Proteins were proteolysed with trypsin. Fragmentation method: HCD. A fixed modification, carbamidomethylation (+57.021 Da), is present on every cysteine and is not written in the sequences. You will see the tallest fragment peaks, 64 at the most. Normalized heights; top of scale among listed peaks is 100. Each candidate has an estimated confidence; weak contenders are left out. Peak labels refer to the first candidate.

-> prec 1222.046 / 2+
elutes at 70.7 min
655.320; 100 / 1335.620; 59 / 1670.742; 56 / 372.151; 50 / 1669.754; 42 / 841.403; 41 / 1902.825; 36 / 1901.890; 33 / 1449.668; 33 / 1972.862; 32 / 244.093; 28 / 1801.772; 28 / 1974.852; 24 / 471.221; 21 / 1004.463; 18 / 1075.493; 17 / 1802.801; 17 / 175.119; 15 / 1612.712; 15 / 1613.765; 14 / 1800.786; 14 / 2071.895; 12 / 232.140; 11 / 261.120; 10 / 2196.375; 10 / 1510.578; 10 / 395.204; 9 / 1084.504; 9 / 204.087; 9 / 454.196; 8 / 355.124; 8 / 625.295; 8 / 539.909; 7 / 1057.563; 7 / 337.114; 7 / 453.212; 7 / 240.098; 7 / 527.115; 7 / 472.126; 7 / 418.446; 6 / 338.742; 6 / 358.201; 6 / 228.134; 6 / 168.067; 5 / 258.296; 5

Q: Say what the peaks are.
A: 175.12 -> y1 +R, 232.14 -> y2 +G, 395.20 -> y3 +Y, 655.32 -> y5 +PY, 841.40 -> y6 +W, 1004.46 -> y7 +Y, 1075.49 -> y8 +A, 1335.62 -> y10 +PY, 1449.67 -> y11 +N, 1612.71 -> y12 +Y, 1669.75 -> y13 +G, 1800.79 -> y14 +M, 1972.86 -> y16 +AT, 244.09 -> b2 +DQ, 372.15 -> b3 +Q, 471.22 -> b4 +V, 355.12 -> b3-NH3, 453.21 -> b4-H2O, 454.20 -> b4-NH3, 625.30 -> b6-H2O, 228.13 -> int(QV)

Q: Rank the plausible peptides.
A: DQQVATMGYNPYAYWPYYGR
Confidence: secure
Also possible: -